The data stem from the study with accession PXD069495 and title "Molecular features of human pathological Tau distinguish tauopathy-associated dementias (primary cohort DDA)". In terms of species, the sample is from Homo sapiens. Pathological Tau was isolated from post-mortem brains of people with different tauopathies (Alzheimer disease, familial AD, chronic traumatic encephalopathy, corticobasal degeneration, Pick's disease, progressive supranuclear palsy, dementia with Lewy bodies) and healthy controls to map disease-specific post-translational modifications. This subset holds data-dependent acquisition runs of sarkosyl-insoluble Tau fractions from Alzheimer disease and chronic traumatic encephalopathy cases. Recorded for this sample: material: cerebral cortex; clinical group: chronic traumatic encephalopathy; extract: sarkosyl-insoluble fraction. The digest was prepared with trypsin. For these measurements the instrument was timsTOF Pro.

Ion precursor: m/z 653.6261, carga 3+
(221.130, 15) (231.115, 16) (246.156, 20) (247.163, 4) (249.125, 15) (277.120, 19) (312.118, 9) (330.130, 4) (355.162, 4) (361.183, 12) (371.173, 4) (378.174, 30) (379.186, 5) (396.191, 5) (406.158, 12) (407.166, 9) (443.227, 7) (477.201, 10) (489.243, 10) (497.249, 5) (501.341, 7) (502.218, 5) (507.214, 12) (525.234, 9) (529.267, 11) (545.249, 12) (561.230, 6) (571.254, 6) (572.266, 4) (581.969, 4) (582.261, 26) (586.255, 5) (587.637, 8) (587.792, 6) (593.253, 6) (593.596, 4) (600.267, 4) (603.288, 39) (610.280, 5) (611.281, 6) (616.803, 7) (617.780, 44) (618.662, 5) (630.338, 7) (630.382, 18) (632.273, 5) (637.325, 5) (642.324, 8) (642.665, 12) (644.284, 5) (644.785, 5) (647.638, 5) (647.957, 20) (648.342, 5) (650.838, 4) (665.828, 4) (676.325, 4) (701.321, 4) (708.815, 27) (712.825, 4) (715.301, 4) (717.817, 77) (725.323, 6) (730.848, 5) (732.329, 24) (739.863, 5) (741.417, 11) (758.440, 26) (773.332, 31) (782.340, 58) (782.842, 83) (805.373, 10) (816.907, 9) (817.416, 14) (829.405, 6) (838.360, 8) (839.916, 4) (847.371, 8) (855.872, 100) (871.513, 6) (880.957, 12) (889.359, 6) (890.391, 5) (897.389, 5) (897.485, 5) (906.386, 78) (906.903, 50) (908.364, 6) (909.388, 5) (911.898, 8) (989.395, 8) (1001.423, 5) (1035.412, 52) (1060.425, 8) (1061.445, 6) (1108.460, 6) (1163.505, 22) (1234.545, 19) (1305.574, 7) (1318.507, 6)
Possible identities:
  FTFEEAAKEC[Propionamide]ENQDAR - 0.99
Modifications: propionamide on C10
Error: +4.5 ppm
Intensity explained: 65%
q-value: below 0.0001
Protein's organism: Homo sapiens
Neutral mass: 1957.856 Da
Residues the ladder does not order: F1-T2, A15-R16
Peak identities: 855.87: y14++, 782.84: y13++ isotope, 906.39: y7, 717.82: y12++, 782.34: y13++, 1035.41: y8, 617.78: y10++, 603.29: y5, 773.33: y13-H2O++, 378.17: b3-H2O, 708.82: y12-H2O++, 582.26: y9++, 732.33: y6, 1163.51: y9, 647.96: precursor-NH3+++, 246.16: y2, 1234.55: y10, 277.12: int FE, 231.12: b2-H2O, 221.13: a2, 249.13: b2, 361.18: y3, 489.24: y4, 477.20: int FEEA, 312.12: int EEA-H2O, 525.23: b4, 847.37: y14-NH3++, 1305.57: y11, 889.36: y7-NH3, 725.32: b6, 644.79: y11-NH3++, 897.39: y15-H2O++, 396.19: b3, 644.28: y11-H2O++, 586.26: y5-NH3, 715.30: y6-NH3, 330.13: int EEA
Further peaks fit a co-eluting peptide: AQKDEEKMEIQEIQLK/3 at m/z 654.01, with 443.23: b4, 501.34: y4, 572.27: b5, 630.38: y5, 758.44: y6, 829.41: b7